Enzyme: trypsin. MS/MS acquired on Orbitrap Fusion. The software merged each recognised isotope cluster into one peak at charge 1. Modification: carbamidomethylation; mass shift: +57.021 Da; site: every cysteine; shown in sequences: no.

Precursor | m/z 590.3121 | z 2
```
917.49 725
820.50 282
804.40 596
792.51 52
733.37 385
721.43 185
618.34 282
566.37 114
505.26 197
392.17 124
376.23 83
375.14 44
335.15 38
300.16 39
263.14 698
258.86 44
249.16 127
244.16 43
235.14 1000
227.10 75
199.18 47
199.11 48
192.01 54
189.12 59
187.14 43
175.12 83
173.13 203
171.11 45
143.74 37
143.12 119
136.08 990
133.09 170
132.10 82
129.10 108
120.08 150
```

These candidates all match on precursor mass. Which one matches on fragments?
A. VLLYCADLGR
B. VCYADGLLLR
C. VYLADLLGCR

VYLADLLGCR, listed as C. Compare the matched b and y ions: 1 for A, 1 for B and 10 for C.

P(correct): 99%
Marked peaks:
- 235.14: a2+
- 136.08: immonium Y
- 917.49: y8+
- 263.14: b2+
- 804.40: y7+
- 733.37: y6+
- 618.34: y5+
- 505.26: y4+
- 392.17: y3+
- 143.12: internal-LG-CO
- 376.23: b3+
- 175.12: y1+
- 171.11: internal-LG
- 375.14: y3-NH3+
- 300.16: internal-LAD
- 335.15: y2+